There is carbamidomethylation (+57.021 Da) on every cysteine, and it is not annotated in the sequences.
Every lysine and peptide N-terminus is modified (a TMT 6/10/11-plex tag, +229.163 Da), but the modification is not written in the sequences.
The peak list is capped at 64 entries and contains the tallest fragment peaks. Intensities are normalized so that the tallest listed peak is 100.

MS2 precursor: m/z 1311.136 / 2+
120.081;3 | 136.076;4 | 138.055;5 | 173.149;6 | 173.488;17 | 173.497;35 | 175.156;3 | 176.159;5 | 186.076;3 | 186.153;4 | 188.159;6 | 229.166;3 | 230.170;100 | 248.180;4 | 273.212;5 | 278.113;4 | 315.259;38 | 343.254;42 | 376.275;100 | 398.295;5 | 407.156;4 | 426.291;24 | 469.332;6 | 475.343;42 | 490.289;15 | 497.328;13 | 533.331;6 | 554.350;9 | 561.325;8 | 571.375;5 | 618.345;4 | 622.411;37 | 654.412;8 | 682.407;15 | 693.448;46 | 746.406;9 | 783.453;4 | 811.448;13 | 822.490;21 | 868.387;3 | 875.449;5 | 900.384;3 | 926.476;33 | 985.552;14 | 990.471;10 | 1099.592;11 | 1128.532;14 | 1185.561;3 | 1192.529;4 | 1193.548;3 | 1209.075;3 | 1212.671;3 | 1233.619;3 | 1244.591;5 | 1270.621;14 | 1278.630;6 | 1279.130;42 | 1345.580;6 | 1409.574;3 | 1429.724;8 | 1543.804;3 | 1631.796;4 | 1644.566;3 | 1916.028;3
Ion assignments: [(376.275, "y1 +K"), (475.343, "y2 +V"), (622.411, "y3 +F"), (693.448, "y4 +A"), (822.490, "y5 +E"), (985.552, "y6 +Y"), (1099.592, "y7 +N"), (1212.671, "y8 +I"), (1429.724, "y10 +GC"), (1631.796, "y12 +SN(deam)"), (343.254, "b1 +L"), (490.289, "b2 +M(ox)"), (561.325, "b3 +A"), (618.345, "b4 +G"), (746.406, "b5 +Q"), (875.449, "b6 +E"), (990.471, "b7 +D"), (1192.529, "b9 +SN(deam)"), (1409.574, "b11 +GC"), (426.291, "b2-CH4SO"), (497.328, "b3-CH4SO"), (554.350, "b4-CH4SO"), (682.407, "b5-CH4SO"), (811.448, "b6-CH4SO"), (926.476, "b7-CH4SO"), (1128.532, "b9-CH4SO"), (1185.561, "b10-CH4SO"), (1345.580, "b11-CH4SO"), (315.259, "a1"), (533.331, "a3"), (1279.130, "prec-CH4SO^2+"), (278.113, "internal NY"), (407.156, "internal NYE"), (120.081, "imm(F)"), (136.076, "imm(Y)"), (230.170, "tag ion")]
Call: LM(ox)AGQEDSN(deam)GCINYEAFVK - 95%
Modifications: oxidation on M2 and deamidation on N9
Formula: C107[13C]8H179N25[15N]2O38S2
Calculated mass: 2620.2555 Da
Measured neutral mass: 2620.257 Da
Order not shown by the fragments: S8-N9, G10-C11

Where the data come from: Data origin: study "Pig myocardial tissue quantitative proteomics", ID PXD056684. Species: Sus scrofa domesticus. Enzyme: trypsin. Tandem mass spectra were obtained on Orbitrap Fusion by means of HCD fragmentation.